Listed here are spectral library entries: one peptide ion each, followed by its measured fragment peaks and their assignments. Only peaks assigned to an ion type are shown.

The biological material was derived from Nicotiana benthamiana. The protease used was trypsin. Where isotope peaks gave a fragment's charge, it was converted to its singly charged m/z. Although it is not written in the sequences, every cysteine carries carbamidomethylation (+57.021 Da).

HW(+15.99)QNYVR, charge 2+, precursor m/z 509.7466
(101.07,8) (imm(Q))
(110.07,100) (imm(H))
(112.09,5) (imm(R-NH3))
(136.08,19) (imm(Y))
(158.09,8) (y1-NH3)
(175.12,36) (y1)
(257.16,2) (y2-NH3)
(274.19,3) (y2)
(312.15,11) (a2)
(322.13,6) (b2-H2O)
(340.14,18) (b2)
(437.25,4) (y3)
(505.24,2) (int QNYV)
(534.27,2) (y4-NH3)
(551.29,12) (y4)
(662.33,4) (y5-NH3)
(679.35,38) (y5)
(745.30,2) (b5)
(881.43,59) (y6)
(1018.48,13) (p)
Match probability: 0.90